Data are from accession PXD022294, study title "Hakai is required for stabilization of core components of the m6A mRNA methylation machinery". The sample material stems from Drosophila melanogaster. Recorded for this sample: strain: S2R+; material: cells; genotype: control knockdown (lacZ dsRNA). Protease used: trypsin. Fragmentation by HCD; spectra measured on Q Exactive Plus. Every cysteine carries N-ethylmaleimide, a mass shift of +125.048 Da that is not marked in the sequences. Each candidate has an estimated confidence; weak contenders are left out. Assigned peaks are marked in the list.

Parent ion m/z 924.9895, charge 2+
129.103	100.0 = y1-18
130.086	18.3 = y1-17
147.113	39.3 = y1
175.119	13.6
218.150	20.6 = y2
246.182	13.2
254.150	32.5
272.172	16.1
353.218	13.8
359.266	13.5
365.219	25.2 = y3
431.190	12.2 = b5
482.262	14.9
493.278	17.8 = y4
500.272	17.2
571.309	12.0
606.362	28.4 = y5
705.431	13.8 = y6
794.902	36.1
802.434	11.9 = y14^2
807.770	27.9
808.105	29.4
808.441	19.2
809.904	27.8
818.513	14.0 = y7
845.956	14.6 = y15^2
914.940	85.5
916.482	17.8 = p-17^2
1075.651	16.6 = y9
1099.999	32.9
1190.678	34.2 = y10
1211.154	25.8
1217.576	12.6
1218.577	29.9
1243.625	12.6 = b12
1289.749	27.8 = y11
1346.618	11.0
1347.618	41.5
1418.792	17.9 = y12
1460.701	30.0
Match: ASSNAEVDEKLVLQFAK [0.99]
Mods: none | Calculated monoisotopic mass: 1847.9629 Da | Share of listed intensity explained: 44% | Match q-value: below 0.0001 | From protein: E1 ubiquitin-activating enzyme (Uba1, Q8T0L3) | Residues: 510-526 | Species: Drosophila melanogaster | Observed mass: 1847.964 Da | Stretches of unproven order: A1-S2, N4-A5, E9-K10